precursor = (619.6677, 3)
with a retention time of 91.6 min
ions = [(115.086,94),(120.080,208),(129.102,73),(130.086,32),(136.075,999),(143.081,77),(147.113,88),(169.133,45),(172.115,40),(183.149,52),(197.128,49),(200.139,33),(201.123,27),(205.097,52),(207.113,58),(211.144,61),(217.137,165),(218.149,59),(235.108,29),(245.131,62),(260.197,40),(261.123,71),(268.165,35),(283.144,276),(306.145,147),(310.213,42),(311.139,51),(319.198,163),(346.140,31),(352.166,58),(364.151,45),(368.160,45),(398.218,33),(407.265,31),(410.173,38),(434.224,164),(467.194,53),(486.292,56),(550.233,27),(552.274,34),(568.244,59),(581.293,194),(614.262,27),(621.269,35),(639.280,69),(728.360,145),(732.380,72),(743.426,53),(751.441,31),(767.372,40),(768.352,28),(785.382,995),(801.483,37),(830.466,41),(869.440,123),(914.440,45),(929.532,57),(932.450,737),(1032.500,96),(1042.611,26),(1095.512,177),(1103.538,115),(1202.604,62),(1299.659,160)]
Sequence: MILSLPVAYHLC[Carbamidomethyl]NGIR, 90%
Modifications: carbamidomethylation on C12
Elemental formula: C83H137N23O21S2
Monoisotopic mass: 1855.9801 Da
Cleavages seen: 7 of 15
Residues whose order the peaks leave open: M1-I2, L3-L5, L11-R16
Fragment ions: imm Y (136.075), a2 (217.137), b2 (245.131), internal PVA (268.165), internal LPV (310.213), y9++ (552.274), y6 (732.380), y7 (869.440), y8 (1032.500), y9 (1103.538), y10 (1202.604), y11 (1299.659)
Probable co-eluting peptide: AAYFGFFDTAK, charge 2, m/z 619.30; its peaks: b2 (143.081), y1 (147.113), y2 (218.149), b3 (306.145), y3 (319.198), y4 (434.224), y5 (581.293), y6 (728.360), y7 (785.382), y8 (932.450), y9 (1095.512)

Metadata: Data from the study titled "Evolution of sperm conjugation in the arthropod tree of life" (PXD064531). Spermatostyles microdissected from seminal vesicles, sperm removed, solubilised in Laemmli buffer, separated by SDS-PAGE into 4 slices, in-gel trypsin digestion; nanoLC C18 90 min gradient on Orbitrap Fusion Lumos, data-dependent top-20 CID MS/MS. Sample conditions: organism: Cuerna striata; material: spermatostyles (pooled from several males); extract: SDS-PAGE gel slice, in-gel tryptic digest; fraction: gel slice 4. Cleaved with trypsin. Data were collected on Orbitrap Fusion Lumos.